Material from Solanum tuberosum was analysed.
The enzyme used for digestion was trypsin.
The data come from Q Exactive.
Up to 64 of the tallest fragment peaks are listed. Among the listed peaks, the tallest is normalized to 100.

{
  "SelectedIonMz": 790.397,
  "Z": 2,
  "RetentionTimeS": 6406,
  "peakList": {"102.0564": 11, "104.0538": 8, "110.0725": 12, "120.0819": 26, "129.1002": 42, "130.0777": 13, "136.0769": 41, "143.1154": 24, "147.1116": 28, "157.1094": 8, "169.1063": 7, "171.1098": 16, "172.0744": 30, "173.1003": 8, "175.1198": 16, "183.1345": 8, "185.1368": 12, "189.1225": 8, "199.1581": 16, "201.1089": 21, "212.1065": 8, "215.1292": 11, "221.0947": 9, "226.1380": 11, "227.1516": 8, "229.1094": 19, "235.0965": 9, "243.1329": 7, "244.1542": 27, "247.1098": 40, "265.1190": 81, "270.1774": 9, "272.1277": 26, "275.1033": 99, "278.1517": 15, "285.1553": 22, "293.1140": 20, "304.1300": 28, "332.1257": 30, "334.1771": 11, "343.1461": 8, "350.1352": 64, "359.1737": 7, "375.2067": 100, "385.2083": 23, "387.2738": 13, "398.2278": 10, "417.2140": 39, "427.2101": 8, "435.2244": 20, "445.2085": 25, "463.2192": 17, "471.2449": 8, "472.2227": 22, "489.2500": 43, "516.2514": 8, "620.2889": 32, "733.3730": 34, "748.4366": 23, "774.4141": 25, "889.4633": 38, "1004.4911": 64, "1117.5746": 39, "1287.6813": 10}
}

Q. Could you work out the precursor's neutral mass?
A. 1578.779 Da = 2 × (m/z − 1.00728).

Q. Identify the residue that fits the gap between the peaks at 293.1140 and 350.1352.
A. A residue mass of 57.0215, that of glycine (G), matches the observed gap of 57.0212.

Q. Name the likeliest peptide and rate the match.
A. EYGLIDGVIMNPMK [99%]

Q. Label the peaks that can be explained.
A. 375.2067 [y3]; 275.1033 [b2-18]; 265.1190 [a2]; 1004.4911 [y9]; 350.1352 [b3]; 489.2500 [y4]; 136.0769 [imm(Y)]; 1117.5746 [y10]; 889.4633 [y8]; 733.3730 [y6]; 620.2889 [y5]; 332.1257 [b3-18]; 147.1116 [y1]; 445.2085 [b4-18]; 385.2083 [IDGV internal]; 472.2227 [y4-17]; 293.1140 [b2]; 435.2244 [a4]; 463.2192 [b4]; 278.1517 [y2]; 334.1771 [YGL internal]; 102.0564 [a1]; 1287.6813 [y12]; 343.1461 [MNP internal]; 104.0538 [imm(M)]; 359.1737 [IMN internal]

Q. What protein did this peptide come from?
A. Endopeptidase Clp (LOC102579725, M0ZSK0), residues 539 to 552 (not unique: other genes encoding it, 1).

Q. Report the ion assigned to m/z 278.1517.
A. m/z 278.1517: y2, the last 2 residues (MK), charge 1+.

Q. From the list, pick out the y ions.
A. y1, y2, y3, y4, y5, y6, y8, y9, y10 and y12.

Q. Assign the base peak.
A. m/z: 375.2067 | Ion: y3 | Description: the last 3 residues (PMK), charge 1+